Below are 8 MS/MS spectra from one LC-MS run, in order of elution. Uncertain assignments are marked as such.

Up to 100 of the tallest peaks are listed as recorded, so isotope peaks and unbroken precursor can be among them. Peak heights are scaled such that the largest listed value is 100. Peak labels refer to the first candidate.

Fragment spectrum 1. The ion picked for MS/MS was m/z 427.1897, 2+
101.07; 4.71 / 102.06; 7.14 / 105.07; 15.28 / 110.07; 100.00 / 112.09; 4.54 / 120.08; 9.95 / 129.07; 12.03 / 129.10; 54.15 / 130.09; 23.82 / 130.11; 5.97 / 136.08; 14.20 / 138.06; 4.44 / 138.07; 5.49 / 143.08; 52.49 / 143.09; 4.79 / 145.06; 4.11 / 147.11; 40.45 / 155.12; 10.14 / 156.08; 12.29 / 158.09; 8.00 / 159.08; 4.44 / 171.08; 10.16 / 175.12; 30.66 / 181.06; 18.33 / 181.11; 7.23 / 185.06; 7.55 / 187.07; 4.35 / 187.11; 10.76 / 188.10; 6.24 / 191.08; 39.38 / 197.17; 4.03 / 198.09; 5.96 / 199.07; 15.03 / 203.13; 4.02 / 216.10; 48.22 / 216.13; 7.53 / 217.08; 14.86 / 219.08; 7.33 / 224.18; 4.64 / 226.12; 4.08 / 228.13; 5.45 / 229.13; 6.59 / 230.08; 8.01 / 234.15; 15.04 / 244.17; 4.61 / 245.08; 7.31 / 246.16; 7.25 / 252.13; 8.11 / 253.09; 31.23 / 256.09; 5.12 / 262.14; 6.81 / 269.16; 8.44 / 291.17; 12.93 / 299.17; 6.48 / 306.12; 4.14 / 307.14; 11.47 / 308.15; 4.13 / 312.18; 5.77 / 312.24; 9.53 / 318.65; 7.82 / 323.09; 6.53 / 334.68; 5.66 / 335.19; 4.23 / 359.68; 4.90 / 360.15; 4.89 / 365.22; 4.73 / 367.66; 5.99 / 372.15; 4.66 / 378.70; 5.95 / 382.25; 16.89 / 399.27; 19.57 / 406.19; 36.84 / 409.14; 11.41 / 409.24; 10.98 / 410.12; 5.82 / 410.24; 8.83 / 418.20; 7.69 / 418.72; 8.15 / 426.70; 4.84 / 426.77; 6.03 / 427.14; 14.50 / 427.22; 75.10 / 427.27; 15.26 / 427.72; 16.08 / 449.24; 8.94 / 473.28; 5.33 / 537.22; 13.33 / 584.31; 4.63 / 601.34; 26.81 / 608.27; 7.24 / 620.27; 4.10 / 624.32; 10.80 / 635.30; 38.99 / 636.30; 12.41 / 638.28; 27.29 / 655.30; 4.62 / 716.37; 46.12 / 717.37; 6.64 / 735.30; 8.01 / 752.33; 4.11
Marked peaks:
* 129.10 = y1-18
* 216.10 = b2
* 147.11 = y1
* 406.19 = y4
* 638.28 = y6
* 130.09 = y1-17
* 234.15 = y2
* 199.07 = b2-17
* 291.17 = y3
* 735.30 = y7-17
* 216.13 = y2-18
* 188.10 = a2
* 367.66 = y7-18^2
* 130.11 = y1-18 13C
* 198.09 = b2-18
* 752.33 = y7
* 620.27 = y6-18
Assignment: TNTMN[Deamidated]GSK - secure, 99%

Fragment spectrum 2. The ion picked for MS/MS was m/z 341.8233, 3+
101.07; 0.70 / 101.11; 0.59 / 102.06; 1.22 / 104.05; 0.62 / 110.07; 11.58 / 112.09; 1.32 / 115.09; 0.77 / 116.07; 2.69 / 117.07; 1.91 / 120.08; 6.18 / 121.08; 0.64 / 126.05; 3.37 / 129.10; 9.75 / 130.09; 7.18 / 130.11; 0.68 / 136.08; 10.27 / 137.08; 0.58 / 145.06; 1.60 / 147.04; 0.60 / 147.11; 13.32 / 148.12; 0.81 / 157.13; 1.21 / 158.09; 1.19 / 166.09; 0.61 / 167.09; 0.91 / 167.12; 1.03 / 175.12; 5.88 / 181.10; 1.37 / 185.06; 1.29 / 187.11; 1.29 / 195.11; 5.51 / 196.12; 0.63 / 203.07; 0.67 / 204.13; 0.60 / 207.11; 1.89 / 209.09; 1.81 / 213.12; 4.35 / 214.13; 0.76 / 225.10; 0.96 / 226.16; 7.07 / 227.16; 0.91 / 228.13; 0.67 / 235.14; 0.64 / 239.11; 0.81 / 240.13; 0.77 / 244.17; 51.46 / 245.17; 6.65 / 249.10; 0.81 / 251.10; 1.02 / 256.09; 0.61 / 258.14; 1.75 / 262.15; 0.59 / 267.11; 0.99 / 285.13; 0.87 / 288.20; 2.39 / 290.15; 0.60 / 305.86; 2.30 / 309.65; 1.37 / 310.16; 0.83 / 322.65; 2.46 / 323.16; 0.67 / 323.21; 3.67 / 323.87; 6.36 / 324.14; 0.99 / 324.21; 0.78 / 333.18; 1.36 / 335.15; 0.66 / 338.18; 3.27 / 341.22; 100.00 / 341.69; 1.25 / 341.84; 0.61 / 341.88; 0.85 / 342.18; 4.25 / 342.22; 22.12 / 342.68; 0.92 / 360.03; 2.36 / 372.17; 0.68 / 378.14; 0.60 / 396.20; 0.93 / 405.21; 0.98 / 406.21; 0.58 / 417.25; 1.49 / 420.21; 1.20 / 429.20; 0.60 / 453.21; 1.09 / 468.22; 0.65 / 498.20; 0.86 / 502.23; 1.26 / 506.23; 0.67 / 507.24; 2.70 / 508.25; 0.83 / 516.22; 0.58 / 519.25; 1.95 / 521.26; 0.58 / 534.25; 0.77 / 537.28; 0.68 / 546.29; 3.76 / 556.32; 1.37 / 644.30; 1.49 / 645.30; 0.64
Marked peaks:
* 147.11 = y1
* 110.07 = imm. H
* 129.10 = y1-18
* 130.09 = y1-17
* 120.08 = imm. F
* 507.24 = y5
* 322.65 = y6^2
* 117.07 = a2
* 258.14 = y2-18
* 145.06 = b2
* 644.30 = y6
* 333.18 = y3
* 102.06 = imm. E
* 420.21 = y4
* 167.09 = y3^2
* 508.25 = y5 13C
* 148.12 = y1 13C
* 130.11 = y1-18 13C
* 372.17 = internal SFH
* 468.22 = y9^2
* 121.08 = imm. F 13C
* 101.11 = imm. K
* 516.22 = b5
Assignment: SGSFHSSGEK as its M+1 isotope - secure, 99%

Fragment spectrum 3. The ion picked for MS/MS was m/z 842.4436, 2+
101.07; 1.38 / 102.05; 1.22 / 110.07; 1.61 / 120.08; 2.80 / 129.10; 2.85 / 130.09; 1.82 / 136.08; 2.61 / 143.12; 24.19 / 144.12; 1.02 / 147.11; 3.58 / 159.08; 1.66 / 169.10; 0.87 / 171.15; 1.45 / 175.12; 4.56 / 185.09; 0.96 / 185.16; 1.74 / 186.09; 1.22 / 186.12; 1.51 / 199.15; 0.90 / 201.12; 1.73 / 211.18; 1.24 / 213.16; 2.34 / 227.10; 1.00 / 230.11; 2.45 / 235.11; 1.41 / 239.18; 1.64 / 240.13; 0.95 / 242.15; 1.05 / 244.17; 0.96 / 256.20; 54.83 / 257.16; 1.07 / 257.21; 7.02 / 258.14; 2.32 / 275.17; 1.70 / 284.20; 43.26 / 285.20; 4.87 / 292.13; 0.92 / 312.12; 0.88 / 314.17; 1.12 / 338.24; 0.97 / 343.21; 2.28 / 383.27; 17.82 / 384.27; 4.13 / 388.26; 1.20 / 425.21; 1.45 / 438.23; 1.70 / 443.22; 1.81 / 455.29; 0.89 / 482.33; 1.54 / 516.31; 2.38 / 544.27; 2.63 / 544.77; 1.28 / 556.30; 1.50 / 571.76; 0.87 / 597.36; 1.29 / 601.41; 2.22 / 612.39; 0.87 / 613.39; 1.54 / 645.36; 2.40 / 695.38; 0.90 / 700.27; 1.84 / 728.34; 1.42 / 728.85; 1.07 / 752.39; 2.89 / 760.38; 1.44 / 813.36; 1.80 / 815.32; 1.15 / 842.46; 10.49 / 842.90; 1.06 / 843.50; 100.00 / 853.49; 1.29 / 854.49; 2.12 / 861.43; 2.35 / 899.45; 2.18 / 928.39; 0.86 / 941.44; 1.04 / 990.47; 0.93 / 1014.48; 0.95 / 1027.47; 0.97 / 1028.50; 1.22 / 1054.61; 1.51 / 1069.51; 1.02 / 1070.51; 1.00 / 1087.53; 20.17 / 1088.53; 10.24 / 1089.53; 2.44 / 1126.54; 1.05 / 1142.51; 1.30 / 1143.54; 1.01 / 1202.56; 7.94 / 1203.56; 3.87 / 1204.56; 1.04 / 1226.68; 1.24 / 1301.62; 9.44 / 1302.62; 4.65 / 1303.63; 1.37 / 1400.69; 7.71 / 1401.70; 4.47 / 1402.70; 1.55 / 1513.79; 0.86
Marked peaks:
* 256.20 = a2
* 284.20 = b2
* 143.12 = a1
* 1087.53 = y9
* 383.27 = b3
* 1088.53 = y9 13C
* 1301.62 = y11
* 1202.56 = y10
* 1400.69 = y12
* 257.21 = a2 13C
* 285.20 = b2 13C
* 1302.62 = y11 13C
* 1401.70 = y12 13C
* 384.27 = b3 13C
* 1203.56 = y10 13C
* 147.11 = y1
* 129.10 = y1-18
* 544.27 = y9^2
* 1089.53 = y9 13C2
* 645.36 = y5
* 516.31 = y4
* 861.43 = y7
* 213.16 = internal LV
* 258.14 = y2-17
* 130.09 = y1-17
* 185.16 = internal LV-28
* 275.17 = y2
* 1402.70 = y12 13C2
* 482.33 = b4
* 171.15 = internal VV-28
* 760.38 = y6
* 101.07 = imm. Q
* 1303.63 = y11 13C2
* 597.36 = b5
* 544.77 = y9^2 13C
* 102.05 = imm. E
* 388.26 = y3
* 314.17 = internal VVD
* 257.16 = y2-18
* 242.15 = internal QL
* 1204.56 = y10 13C2
* 1069.51 = y9-18
* 144.12 = a1 13C
* 227.10 = internal PE
* 1070.51 = y9-18 13C
* 990.47 = y8
* 199.15 = internal VV
Assignment: [Carbamidomethyl]-LLVVDPETDEQLQK - favoured, 70%

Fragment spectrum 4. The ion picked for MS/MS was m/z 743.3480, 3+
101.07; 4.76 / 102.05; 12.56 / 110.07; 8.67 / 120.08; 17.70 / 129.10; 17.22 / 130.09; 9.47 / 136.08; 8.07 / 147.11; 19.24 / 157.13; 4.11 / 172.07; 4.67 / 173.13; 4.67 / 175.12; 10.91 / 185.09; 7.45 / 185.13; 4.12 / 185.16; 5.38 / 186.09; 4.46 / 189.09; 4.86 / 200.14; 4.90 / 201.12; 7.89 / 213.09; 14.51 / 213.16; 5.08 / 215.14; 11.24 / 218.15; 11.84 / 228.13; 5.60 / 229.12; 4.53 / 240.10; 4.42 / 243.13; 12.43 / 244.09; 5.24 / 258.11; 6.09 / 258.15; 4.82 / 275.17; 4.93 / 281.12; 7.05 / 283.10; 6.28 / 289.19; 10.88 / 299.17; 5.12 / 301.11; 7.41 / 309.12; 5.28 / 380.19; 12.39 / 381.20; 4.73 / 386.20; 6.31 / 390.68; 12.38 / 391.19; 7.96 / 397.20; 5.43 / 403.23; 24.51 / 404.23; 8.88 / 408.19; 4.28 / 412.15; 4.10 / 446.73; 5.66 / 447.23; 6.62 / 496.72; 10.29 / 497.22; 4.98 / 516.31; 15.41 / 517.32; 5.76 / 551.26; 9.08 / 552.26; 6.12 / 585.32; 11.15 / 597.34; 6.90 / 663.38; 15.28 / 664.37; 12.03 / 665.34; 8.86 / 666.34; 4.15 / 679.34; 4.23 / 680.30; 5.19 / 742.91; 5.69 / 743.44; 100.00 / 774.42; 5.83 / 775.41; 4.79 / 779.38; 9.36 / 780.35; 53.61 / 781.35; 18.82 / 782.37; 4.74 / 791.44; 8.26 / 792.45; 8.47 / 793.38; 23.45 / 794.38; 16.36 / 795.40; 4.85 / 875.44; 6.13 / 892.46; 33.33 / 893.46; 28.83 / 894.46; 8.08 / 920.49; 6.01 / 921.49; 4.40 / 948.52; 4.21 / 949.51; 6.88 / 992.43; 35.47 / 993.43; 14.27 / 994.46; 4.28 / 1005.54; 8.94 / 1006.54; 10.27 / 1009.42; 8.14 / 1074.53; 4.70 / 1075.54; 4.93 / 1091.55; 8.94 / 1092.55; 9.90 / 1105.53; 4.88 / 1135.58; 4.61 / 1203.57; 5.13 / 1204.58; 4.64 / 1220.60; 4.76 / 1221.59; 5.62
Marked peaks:
* 780.35 = y6
* 992.43 = y8
* 781.35 = y6 13C
* 993.43 = y8 13C
* 102.05 = imm. E
* 390.68 = y6^2
* 175.12 = y1
* 496.72 = y8^2
* 1009.42 = b10
* 136.08 = imm. Y
* 391.19 = y6^2 13C
* 258.11 = b3-18
* 497.22 = y8^2 13C
* 189.09 = b2
Assignment: STSSC[Carbamidomethyl]ISTNALLPDPYESER as its M+1 isotope - probable, 90%

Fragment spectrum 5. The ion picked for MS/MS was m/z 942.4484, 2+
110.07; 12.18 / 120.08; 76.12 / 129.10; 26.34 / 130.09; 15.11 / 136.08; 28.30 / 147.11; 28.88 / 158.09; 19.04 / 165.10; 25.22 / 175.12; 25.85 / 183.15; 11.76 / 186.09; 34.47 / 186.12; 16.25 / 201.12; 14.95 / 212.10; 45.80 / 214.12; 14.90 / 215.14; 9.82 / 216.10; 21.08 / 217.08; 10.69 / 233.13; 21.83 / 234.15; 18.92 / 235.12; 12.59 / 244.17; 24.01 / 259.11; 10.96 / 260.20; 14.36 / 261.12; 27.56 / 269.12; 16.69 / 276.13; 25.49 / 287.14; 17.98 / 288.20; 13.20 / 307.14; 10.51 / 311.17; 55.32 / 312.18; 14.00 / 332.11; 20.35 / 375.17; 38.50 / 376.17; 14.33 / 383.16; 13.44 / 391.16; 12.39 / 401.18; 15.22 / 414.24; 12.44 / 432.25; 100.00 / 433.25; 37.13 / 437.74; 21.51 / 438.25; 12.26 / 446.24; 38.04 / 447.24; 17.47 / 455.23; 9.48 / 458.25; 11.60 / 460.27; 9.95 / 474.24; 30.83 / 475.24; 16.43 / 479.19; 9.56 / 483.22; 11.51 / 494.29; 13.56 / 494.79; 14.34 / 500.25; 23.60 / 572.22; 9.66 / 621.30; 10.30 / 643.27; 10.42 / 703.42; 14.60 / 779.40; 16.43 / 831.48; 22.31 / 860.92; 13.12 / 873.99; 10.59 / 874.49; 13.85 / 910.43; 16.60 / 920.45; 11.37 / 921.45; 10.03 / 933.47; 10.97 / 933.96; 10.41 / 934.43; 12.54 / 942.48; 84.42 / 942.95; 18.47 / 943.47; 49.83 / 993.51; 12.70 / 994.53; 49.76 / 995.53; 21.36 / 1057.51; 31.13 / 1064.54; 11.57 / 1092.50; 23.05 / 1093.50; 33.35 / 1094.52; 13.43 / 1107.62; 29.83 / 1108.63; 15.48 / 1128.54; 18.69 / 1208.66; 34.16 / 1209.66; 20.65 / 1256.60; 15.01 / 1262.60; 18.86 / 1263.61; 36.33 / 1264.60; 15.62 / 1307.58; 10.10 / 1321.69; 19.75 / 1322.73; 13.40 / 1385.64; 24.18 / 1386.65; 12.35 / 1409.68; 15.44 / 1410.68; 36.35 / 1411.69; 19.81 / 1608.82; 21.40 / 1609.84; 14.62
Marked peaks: -
Assignment: unknown

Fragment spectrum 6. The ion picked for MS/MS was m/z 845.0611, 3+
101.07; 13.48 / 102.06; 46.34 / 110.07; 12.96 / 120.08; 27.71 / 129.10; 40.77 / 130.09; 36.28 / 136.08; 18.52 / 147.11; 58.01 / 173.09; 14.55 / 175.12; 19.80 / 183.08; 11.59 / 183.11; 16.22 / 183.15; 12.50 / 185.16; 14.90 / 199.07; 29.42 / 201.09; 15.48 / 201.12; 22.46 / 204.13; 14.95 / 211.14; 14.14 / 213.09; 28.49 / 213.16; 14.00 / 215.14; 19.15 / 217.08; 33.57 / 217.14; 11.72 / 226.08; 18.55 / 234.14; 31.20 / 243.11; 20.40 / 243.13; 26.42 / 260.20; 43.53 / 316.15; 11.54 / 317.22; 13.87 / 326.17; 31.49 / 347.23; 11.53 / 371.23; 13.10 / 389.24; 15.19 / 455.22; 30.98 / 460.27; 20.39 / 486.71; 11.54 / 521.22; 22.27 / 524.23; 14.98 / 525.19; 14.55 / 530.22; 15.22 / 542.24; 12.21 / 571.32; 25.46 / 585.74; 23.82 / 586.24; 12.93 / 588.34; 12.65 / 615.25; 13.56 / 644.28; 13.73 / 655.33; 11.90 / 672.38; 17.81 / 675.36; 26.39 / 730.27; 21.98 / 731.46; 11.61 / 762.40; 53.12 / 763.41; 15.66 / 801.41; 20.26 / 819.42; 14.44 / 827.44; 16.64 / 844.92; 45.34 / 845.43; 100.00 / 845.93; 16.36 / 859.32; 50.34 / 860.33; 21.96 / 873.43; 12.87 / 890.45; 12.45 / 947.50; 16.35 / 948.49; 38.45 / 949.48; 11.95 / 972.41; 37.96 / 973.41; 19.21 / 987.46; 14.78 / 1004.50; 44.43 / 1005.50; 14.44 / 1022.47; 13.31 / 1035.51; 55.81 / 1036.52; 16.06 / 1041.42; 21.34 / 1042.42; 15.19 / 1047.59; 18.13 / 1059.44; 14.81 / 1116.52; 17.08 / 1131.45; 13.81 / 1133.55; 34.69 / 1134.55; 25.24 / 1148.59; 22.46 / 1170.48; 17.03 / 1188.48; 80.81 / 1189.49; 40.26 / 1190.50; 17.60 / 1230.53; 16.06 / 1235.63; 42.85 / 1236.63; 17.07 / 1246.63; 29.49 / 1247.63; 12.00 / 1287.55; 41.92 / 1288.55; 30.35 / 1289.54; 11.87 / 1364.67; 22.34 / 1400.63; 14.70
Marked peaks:
* 1188.48 = b10
* 147.11 = y1
* 762.40 = y7
* 859.32 = b7
* 102.06 = imm. E
* 1004.50 = y9
* 260.20 = y2
* 1287.55 = b11
* 129.10 = y1-18
* 1189.49 = b10 13C
* 972.41 = b8
* 130.09 = y1-17
* 1133.55 = y10
* 217.08 = internal SE
* 1288.55 = b11 13C
* 1246.63 = y11
* 199.07 = internal SE-18
* 120.08 = imm. F
* 243.13 = internal EL
* 675.36 = y6
* 1134.55 = y10 13C
* 585.74 = b10-18^2
* 201.12 = internal LS
* 521.22 = b9-18^2
* 860.33 = b7 13C
* 1041.42 = b9-18
* 243.11 = internal NQ
* 460.27 = y4
* 973.41 = b8 13C
* 215.14 = internal EL-28
* 1116.52 = y10-17
* 1170.48 = b10-18
* 183.11 = internal LS-18
* 763.41 = y7 13C
* 201.09 = internal AE
* 530.22 = b9^2
* 389.24 = y3
* 1042.42 = b9-18 13C
* 185.16 = internal VL-28
* 1059.44 = b9
* 987.46 = y9-17
* 1400.63 = b12
* 173.09 = internal AE-28
* 213.16 = internal VL
* 644.28 = b11^2
* 615.25 = b5
* 101.07 = imm. Q
* 371.23 = y3-18
* 110.07 = imm. H
* 586.24 = b10-18^2 13C
* 873.43 = y8-17
* 588.34 = y5
* 890.45 = y8
* 1247.63 = y11 13C
* 183.08 = internal AE-18
* 486.71 = b8^2
* 316.15 = internal SEV
Assignment: H[Carbamidomethyl]SGFEDELSEVLENQSSQAELK - uncertain, 50%; alternatively HSGFE[Carbamidomethyl]DELSEVLENQSSQAELK - outside chance, 5%
The doubt is over which residue is modified.

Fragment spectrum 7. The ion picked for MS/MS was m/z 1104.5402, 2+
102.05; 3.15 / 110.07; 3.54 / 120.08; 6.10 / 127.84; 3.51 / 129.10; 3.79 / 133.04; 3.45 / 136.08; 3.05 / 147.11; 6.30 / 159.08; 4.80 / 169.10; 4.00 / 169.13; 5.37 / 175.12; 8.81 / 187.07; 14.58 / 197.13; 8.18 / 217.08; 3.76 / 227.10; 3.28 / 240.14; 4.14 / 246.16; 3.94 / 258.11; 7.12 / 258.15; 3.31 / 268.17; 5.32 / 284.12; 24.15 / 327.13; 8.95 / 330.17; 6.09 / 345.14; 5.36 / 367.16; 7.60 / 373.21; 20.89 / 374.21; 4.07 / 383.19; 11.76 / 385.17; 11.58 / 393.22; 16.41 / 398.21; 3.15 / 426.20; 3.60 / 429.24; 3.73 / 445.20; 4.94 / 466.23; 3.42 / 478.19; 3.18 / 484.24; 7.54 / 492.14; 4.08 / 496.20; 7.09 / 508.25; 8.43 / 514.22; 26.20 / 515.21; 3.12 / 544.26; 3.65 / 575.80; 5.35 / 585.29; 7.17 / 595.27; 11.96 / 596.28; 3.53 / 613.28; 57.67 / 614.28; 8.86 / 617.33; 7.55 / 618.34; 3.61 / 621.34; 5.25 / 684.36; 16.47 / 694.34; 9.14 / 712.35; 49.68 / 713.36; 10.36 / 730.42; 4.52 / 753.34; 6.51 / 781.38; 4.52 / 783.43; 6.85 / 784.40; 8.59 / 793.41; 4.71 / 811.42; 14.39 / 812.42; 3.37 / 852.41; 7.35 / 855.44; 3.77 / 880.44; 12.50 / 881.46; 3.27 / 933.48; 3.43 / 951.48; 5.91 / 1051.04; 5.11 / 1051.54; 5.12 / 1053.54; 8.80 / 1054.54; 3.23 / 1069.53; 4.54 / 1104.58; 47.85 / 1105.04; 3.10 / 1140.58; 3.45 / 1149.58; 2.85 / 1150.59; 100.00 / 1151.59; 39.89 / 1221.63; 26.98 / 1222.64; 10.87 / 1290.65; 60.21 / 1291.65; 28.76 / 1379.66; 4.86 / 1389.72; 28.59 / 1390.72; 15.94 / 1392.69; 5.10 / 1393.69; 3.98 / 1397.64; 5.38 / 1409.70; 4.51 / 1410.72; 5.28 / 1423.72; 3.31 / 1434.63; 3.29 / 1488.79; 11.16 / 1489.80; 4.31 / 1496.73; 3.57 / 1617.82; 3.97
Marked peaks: -
Assignment: no reliable match

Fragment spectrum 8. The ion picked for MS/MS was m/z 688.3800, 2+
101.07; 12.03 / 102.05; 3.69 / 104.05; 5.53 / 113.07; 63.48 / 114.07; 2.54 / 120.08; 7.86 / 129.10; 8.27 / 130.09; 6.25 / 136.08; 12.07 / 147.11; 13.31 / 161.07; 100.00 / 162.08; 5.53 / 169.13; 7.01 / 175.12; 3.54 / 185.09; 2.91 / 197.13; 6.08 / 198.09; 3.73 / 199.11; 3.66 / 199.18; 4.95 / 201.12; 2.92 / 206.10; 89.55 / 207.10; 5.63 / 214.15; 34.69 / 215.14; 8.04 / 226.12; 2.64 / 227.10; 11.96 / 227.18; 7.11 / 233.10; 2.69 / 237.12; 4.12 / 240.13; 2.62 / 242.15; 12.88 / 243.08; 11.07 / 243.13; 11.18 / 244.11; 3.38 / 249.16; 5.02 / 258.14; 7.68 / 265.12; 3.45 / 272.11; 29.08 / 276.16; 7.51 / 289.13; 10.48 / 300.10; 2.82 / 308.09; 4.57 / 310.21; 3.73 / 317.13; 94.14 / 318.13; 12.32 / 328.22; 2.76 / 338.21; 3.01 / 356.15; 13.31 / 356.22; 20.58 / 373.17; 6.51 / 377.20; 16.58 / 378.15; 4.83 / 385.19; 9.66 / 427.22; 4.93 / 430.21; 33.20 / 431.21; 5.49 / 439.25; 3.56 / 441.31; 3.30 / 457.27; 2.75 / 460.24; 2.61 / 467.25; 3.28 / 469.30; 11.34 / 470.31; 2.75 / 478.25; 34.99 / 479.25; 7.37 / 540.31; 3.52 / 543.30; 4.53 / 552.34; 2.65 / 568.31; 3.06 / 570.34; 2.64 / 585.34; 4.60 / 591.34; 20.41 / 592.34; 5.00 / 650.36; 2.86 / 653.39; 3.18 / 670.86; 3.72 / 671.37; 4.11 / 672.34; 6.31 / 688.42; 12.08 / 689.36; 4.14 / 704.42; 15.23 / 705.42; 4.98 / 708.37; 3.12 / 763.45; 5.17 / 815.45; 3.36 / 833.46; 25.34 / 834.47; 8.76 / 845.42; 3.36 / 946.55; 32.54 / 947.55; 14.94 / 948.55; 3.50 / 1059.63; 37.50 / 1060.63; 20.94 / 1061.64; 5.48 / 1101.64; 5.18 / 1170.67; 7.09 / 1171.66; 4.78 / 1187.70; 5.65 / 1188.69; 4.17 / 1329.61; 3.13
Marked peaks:
* 161.07 = a1
* 317.13 = b2
* 1059.63 = y9
* 478.25 = y4
* 214.15 = internal QL-28
* 430.21 = b3
* 946.55 = y8
* 833.46 = y7
* 1060.63 = y9 13C
* 356.22 = internal LLE
* 591.34 = y5
* 377.20 = y3
* 704.42 = y6
* 947.55 = y8 13C
* 147.11 = y1
* 242.15 = internal QL
* 318.13 = b2 13C
* 101.07 = imm. Q
* 469.30 = internal LLEI
* 243.13 = internal LE
* 289.13 = a2
* 834.47 = y7 13C
* 129.10 = y1-18
* 215.14 = internal IT
* 258.14 = y2-18
* 276.16 = y2
* 479.25 = y4 13C
* 227.18 = internal LL
* 1170.67 = y10-17
* 672.34 = b5
* 130.09 = y1-17
* 197.13 = internal IT-18
* 1187.70 = y10
* 162.08 = a1 13C
* 104.05 = imm. M
* 431.21 = b3 13C
* 1061.64 = y9 13C2
* 592.34 = y5 13C
* 705.42 = y6 13C
* 199.18 = internal LL-28
* 585.34 = y10-18^2
* 543.30 = b4
* 1188.69 = y10 13C
* 310.21 = internal IIT-18
* 102.05 = imm. E
* 948.55 = y8 13C2
* 815.45 = y7-18
* 338.21 = internal LLE-18
* 300.10 = b2-17
* 328.22 = internal IIT
* 470.31 = internal LLEI 13C
* 457.27 = internal EIIT
* 460.24 = y4-18
Assignment: [Carbamidomethyl]-MQLLEIITTEK - probable, 90%

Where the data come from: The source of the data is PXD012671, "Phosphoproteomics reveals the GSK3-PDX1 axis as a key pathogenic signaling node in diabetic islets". Organisms in this study: Homo sapiens and Mus musculus. Digestion of the proteins employed trypsin. Setup: Q Exactive, HCD.